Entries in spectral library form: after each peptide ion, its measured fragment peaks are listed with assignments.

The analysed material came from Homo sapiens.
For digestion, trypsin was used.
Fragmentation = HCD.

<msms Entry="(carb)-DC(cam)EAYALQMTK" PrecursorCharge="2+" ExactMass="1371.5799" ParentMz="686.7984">
<mzs>110.072 115.087 120.081 129.103 130.087 133.044 133.061 136.076 143.082 147.113 148.061 155.082 183.150 199.072 211.145 228.062 234.146 242.152 248.161 256.166 272.172 276.066 290.082 319.071 357.106 361.117 379.202 390.131 444.283 448.114 490.234 507.261 519.153 620.343 691.383 820.393 821.394 854.447 925.483 1054.536</mzs>
<intensities>24 23 34 74 32 50 25 63 55 69 29 37 85 37 29 28 56 24 45 79 31 35 60 59 56 43 70 28 42 73 28 45 68 49 84 31 43 100 80 26</intensities>
<label>"" "" "" "y_1-18" "y_1-17" "immonium C(cam)" "" "immonium Y" "" "y_1" "" "" "" "" "" "" "" "int LQ" "y_2" "" "" "" "int C(cam)E" "b_2" "" "int C(cam)EA" "y_3" "" "" "b_3" "y_4-17" "y_4" "b_4" "y_5" "y_6" "" "" "y_7" "y_8" "y_9"</label>
</msms>
Posterior probability: 99%

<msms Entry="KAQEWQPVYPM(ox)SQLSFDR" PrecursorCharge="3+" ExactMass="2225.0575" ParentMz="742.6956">
<mzs>169.133 175.119 197.128 232.140 245.095 345.224 354.140 360.191 372.151 386.192 434.719 446.272 457.241 467.225 516.759 524.247 548.758 559.356 630.289 637.330 643.323 672.440 754.352 759.472 765.389 771.378 852.421 887.531 935.458 967.500 971.486 984.552 999.457 1001.575 1032.512 1096.509 1114.657 1130.563 1195.573 1259.573</mzs>
<intensities>30 15 13 20 18 15 15 10 13 19 14 32 12 18 20 22 100 23 27 19 11 17 12 38 10 90 42 27 10 59 10 11 13 81 64 91 18 44 18 29</intensities>
<label>"int PV-28" "y_1" "int PV" "" "int PM(ox)" "" "" "int PVY" "" "b_6^2+" "b_7^2+" "" "b_4" "" "y_9-64^2+" "y_4" "y_9^2+" "" "y_10^2+" "y_5" "b_5" "" "b_6-17" "" "y_6" "b_6" "y_7" "" "y_8-64" "b_8" "" "" "y_8" "" "y_9-64" "y_9" "" "b_9" "y_10-64" "y_10"</label>
</msms>
Posterior probability: 99%

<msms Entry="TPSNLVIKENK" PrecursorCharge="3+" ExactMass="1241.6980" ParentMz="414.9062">
<mzs>110.071 112.087 120.081 129.102 130.086 136.075 147.112 157.133 158.092 171.113 175.119 185.128 202.082 215.113 234.144 242.185 244.165 261.155 286.151 299.135 315.165 321.113 322.684 344.975 372.186 381.223 390.197 399.235 412.218 456.209 487.266 511.289 518.297 522.806 549.290 571.334 603.274 631.376 644.359 730.443</mzs>
<intensities>10 16 37 100 20 39 30 14 12 21 36 12 21 22 18 11 24 19 12 15 12 11 16 11 11 65 15 24 24 10 11 11 23 24 11 12 12 36 13 21</intensities>
<label>"" "" "" "y_1-18" "y_1-17" "" "y_1" "" "" "a_2" "" "" "" "" "" "" "" "y_2" "" "int PSN" "int SNL" "" "" "" "y_3-18" "y_10^3+" "y_3" "" "int PSNL" "" "" "int PSNLV" "y_4" "y_9^2+" "" "y_10^2+" "" "y_5" "" "y_6"</label>
</msms>
Posterior probability: 99%